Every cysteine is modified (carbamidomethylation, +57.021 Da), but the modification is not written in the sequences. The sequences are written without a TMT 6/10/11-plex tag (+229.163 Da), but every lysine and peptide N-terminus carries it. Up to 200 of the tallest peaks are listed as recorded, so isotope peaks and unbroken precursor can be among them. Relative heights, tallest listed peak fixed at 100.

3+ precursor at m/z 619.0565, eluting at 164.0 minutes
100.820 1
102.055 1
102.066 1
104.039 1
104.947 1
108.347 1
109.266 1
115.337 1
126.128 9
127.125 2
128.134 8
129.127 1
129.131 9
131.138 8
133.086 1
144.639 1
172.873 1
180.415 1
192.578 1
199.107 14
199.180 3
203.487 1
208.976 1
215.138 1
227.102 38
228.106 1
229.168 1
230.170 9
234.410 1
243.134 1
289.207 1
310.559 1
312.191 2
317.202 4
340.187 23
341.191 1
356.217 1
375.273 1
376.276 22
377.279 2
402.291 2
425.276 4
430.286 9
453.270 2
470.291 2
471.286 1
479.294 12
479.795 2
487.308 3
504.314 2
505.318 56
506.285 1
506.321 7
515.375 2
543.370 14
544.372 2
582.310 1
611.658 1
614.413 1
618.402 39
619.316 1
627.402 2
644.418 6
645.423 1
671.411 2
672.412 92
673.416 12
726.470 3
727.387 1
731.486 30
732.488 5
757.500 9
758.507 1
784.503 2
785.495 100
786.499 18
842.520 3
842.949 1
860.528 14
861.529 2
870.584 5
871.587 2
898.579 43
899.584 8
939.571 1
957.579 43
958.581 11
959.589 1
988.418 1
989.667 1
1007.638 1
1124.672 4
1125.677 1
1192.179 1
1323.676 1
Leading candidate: SLLELIPELIEK
Probability: 99%
PTMs: only the fixed ones; Theoretical neutral mass: 1854.1483 Da; Intensity explained: 89%; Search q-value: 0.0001; Source protein: PROP1-like PPR domain-containing protein (LRPPRC, A0ABI7XU63); Organism: Felis catus; Observed mass: 1854.148 Da; Order not shown by the fragments: none
Labelled peaks:
- 102.055: Imm-E
- 126.128: tag reporter
- 127.125: tag reporter
- 128.134: tag reporter
- 129.127: tag reporter
- 129.131: tag reporter
- 131.138: tag reporter
- 199.107: internal-PE-CO
- 215.138: internal-LE-CO
- 227.102: internal-PE
- 228.106: internal-PE isotope
- 230.170: intact tag
- 243.134: internal-LE
- 289.207: a1
- 317.202: b1
- 340.187: internal-IPE
- 341.191: internal-IPE isotope
- 356.217: internal-LLE
- 376.276: y1
- 377.279: y1 isotope
- 402.291: a2
- 430.286: b2
- 453.270: internal-ELIP
- 470.291: y6-H2O++
- 479.294: y6++
- 479.795: y6++ isotope
- 487.308: y2-H2O
- 505.318: y2
- 506.321: y2 isotope
- 515.375: a3
- 543.370: b3
- 544.372: b3 isotope
- 582.310: internal-PELIE
- 644.418: a4
- 645.423: a4 isotope
- 672.412: b4
- 673.416: b4 isotope
- 731.486: y4
- 732.488: y4 isotope
- 757.500: a5
- 758.507: a5 isotope
- 785.495: b5
- 786.499: b5 isotope
- 842.520: y5-H2O
- 860.528: y5
- 861.529: y5 isotope
- 870.584: a6
- 871.587: a6 isotope
- 898.579: b6
- 899.584: b6 isotope
- 939.571: y6-H2O
- 957.579: y6
- 958.581: y6 isotope
- 959.589: y6 2nd isotope
- 1124.672: b8
- 1125.677: b8 isotope

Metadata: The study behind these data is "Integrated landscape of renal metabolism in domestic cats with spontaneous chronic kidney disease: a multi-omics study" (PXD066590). Material from Felis catus was analysed. Sample details: material: kidney medulla. The proteins underwent trypsin digestion. Analysis was carried out on Orbitrap Fusion Lumos.